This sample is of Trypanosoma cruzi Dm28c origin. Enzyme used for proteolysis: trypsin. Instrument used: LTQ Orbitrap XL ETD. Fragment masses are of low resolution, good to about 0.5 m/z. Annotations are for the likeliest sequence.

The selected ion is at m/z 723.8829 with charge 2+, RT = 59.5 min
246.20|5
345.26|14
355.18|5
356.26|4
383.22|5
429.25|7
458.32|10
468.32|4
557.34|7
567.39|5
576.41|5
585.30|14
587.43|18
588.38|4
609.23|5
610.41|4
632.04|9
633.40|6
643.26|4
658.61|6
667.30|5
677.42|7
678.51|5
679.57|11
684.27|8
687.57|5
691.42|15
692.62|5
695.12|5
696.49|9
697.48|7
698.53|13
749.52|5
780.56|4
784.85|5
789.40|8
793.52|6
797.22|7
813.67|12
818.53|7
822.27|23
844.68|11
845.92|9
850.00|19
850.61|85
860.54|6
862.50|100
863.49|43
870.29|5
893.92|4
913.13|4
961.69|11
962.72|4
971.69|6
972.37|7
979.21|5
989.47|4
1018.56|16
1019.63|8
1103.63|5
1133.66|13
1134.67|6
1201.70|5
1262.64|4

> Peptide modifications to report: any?
No, none to report.

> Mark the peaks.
[(246.20, "y2"), (345.26, "y3"), (458.32, "y4"), (587.43, "y5"), (862.50, "y7"), (961.69, "y8"), (1018.56, "y9"), (1133.66, "y10"), (1262.64, "y11"), (632.04, "y11(2+)"), (429.25, "b4"), (585.30, "b6"), (860.54, "b8"), (989.47, "b9"), (1201.70, "b11"), (468.32, "b5-18"), (972.37, "b9-17"), (557.34, "a6"), (588.38, "y5+i"), (863.49, "y7+i"), (962.72, "y8+i"), (1019.63, "y9+i"), (1134.67, "y10+i")]

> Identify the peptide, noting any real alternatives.
LAEDGVFQELVAR - 99%

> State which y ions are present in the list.
y2, y3, y4, y5, y7, y8, y9, y10 and y11.

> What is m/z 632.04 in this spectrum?
That peak, m/z 632.04, is y11(2+): the last 11 residues (EDGVFQELVAR), charge 2+.

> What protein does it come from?
DUF7623 domain-containing protein (TCDM_08842, V5BG02), residues 558 to 570.

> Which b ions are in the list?
b4, b6, b8, b9 and b11.